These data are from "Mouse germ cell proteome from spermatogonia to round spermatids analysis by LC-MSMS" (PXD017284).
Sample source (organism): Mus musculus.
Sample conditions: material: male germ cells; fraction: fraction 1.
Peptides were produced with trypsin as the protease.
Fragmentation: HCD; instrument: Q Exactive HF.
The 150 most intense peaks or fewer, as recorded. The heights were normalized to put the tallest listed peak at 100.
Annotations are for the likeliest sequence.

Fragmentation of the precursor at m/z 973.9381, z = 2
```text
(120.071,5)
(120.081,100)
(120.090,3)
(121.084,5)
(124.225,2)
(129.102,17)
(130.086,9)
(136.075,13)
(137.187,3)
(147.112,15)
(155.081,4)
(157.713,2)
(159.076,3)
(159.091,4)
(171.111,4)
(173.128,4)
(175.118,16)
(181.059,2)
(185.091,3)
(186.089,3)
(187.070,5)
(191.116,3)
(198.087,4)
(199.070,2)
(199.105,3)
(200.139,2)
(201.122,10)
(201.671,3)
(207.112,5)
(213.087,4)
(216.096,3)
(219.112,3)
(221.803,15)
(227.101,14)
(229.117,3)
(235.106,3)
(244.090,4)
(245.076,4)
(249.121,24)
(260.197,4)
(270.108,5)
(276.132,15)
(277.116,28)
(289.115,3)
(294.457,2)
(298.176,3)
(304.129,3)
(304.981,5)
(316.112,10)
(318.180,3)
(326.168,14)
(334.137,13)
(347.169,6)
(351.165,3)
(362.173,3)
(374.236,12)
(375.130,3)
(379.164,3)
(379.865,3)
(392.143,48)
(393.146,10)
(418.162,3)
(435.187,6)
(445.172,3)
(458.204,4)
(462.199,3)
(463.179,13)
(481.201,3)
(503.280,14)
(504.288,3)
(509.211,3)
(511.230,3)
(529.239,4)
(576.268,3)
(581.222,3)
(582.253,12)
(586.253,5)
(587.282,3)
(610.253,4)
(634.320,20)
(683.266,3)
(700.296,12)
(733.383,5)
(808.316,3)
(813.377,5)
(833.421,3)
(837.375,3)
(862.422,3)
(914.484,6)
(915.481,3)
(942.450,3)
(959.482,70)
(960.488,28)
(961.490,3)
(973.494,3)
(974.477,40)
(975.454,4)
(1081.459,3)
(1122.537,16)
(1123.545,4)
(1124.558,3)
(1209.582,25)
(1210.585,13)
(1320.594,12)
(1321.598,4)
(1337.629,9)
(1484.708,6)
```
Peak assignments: 120.081 [immonium F], 121.084 [immonium F 13C], 129.102 [y1-H2O], 130.086 [y1-NH3], 136.075 [immonium Y], 147.112 [y1], 159.076 [int(DA-CO)], 187.070 [int(DA)], 191.116 [int(AF-CO)], 198.087 [int(QS-H2O)], 199.105 [int(PE-CO)], 201.122 [int(EV-CO)], 216.096 [int(QS)], 219.112 [int(AF)], 227.101 [int(PE)], 229.117 [int(EV)], 244.090 [int(EN)], 245.076 [int(ED)], 249.121 [a2], 260.197 [y2], 276.132 [int(FQ)], 277.116 [b2], 316.112 [int(EDA)], 326.168 [int(PEV)], 334.137 [int(DAF)], 347.169 [int(AFQ)], 374.236 [y3], 375.130 [int(MEN)], 392.143 [b3], 393.146 [b3 13C], 435.187 [a4], 445.172 [b4-H2O], 462.199 [int(DAFQ)], 463.179 [b4], 503.280 [y4], 582.253 [a5], 586.253 [int(PEVME)], 610.253 [b5], 634.320 [y5], 700.296 [int(PEVMEN)], 733.383 [y6], 808.316 [b7-NH3], 862.422 [y7], 942.450 [y8-NH3], 959.482 [y8], 960.488 [y8 13C], 961.490 [y8 13C2], 1122.537 [y9], 1123.545 [y9 13C], 1209.582 [y10], 1210.585 [y10 13C], 1320.594 [y11-NH3], 1321.598 [y11-NH3 13C], 1337.629 [y11], 1484.708 [y12]
Likeliest peptide: FEDAFQSYPEVMENIK (confidence 99%)
Modifications: none
Formula: C88H127N19O29S
Precursor mass error: -7.8 ppm
Matched intensity: 75%
Backbone bonds with an ion: 14 of 15
Species: Mus musculus
Observed mass: 1945.862 Da
Residues the ladder does not order: F1-E2